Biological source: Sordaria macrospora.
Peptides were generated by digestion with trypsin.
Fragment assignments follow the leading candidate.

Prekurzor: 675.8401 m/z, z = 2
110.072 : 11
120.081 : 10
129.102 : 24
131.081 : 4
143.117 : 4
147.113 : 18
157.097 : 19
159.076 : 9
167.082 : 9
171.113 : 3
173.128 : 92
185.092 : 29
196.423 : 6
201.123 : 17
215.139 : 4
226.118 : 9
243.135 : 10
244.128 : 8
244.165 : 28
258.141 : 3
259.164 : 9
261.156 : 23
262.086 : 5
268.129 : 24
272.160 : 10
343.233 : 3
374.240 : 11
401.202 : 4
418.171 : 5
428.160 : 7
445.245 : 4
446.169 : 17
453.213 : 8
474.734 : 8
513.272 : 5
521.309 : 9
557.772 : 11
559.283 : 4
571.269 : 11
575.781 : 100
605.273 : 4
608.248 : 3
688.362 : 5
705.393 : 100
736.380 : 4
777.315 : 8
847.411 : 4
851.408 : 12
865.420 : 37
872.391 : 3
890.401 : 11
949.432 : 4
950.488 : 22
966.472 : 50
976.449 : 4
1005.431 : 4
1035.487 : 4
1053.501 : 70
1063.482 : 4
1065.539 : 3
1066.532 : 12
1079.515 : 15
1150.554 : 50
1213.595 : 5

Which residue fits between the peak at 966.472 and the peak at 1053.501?
Gap: 87.029 | Match: serine (S) | Residue mass: 87.032

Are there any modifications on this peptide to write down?
Yes, carbamidomethylation on C6.

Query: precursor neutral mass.
1349.666 Da, from (m/z − 1.00728) × 2.

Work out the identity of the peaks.
* 120.081 = immonium F
* 129.102 = y1-H2O
* 147.113 = y1
* 157.097 = int. PS-CO
* 167.082 = int. PS-H2O
* 173.128 = a2
* 185.092 = int. PS
* 201.123 = b2
* 244.128 = y2-NH3
* 261.156 = y2
* 262.086 = int. TC[+57.0215]
* 374.240 = y3
* 445.245 = int. PSFL
* 446.169 = int. PSTC[+57.0215]
* 474.734 = y8-H2O++
* 521.309 = y4
* 559.283 = int. PSFLN
* 575.781 = y10++
* 688.362 = y6-NH3
* 705.393 = y6
* 847.411 = y7-H2O
* 865.420 = y7
* 966.472 = y8
* 1035.487 = y9-H2O
* 1053.501 = y9
* 1150.554 = y10

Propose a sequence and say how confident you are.
SLPSTC[+57.0215]PSFLNK [secure, 99%]

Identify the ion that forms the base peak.
Identity of m/z 575.781: y10++ - the last 10 residues (PSTCPSFLNK), charge 2+.